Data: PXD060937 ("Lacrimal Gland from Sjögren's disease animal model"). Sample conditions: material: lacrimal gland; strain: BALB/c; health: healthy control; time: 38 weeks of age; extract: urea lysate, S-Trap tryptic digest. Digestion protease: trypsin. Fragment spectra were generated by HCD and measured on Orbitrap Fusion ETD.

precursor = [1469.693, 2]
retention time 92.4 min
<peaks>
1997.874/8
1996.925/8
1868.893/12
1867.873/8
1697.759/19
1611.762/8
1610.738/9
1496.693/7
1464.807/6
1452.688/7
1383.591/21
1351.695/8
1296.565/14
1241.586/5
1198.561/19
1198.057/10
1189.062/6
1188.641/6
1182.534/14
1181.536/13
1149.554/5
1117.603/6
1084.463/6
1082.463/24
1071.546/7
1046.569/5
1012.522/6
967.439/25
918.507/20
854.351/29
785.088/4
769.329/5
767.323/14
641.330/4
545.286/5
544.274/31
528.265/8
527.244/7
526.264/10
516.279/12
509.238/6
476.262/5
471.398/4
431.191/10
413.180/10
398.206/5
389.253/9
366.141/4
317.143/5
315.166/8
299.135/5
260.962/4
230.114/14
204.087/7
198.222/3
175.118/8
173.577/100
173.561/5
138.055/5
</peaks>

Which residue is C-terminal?
Arginine, R.

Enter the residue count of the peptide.
The peptide has 27 residues.

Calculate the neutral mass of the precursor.
2937.371 Da, which is the difference m/z − 1.00728 multiplied by 2.

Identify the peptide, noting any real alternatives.
TQSNLPTSLEGLSNLSDVDLSC[+45.9877]NDLTR, probability 0.99

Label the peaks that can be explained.
y1 175.118 | b2 230.114 | b3-H2O 299.135 | internal SNL 315.166 | b3 317.143 | y3 389.253 | b4-H2O 413.180 | b4 431.191 | a5 516.279 | b5-H2O 526.264 | b5-NH3 527.244 | b5 544.274 | b6 641.330 | y6 767.323 | y7 854.351 | y8 967.439 | b10 1071.546 | y9 1082.463 | y21^2 1149.554 | y10 1181.536 | y10 13C 1182.534 | y22-H2O^2 1189.062 | y22^2 1198.057 | y22^2 13C 1198.561 | y11 1296.565 | y12 1383.591 | y13 1496.693 | y14 1610.738 | y15 1697.759 | y17 1867.873 | y18 1996.925